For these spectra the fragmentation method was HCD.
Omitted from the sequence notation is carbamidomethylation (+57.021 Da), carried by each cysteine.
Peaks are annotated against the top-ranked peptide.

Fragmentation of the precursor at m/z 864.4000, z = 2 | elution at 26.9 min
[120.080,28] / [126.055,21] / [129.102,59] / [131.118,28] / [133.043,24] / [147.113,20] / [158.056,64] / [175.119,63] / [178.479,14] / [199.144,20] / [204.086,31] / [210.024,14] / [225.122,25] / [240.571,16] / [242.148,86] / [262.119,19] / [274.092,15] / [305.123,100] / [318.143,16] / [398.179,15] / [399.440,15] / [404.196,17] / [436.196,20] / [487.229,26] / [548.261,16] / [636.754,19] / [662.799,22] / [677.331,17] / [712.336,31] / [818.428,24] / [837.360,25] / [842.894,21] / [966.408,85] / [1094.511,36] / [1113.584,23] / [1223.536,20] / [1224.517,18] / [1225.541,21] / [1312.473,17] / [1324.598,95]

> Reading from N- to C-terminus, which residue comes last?
R, arginine.

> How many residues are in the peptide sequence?
The peptide has 13 residues.

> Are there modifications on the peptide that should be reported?
Yep: carbamylation on the N-terminus.

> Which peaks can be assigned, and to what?
175.119 is y1, 436.196 is y3, 677.331 is y5, 837.360 is y6, 966.408 is y7, 1094.511 is y8, 1223.536 is y9, 1324.598 is y10, 662.799 is y10++, 712.336 is y11++, 158.056 is b1, 305.123 is b2, 404.196 is b3, 487.229 is b4-H2O, 242.148 is int(LQ), 120.080 is immonium F, 133.043 is immonium C(cam)

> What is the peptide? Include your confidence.
1) (carb)-NFVTEKECLQTCR (prob. 0.99)

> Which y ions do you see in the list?
y1, y3, y5, y6, y7, y8, y9, y10 and y11.

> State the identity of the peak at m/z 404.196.
mz=404.196; ion=b3; description=the first 3 residues (NFV), charge 1+

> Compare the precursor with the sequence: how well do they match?
The expected m/z is 864.3956, making the error +5.1 ppm.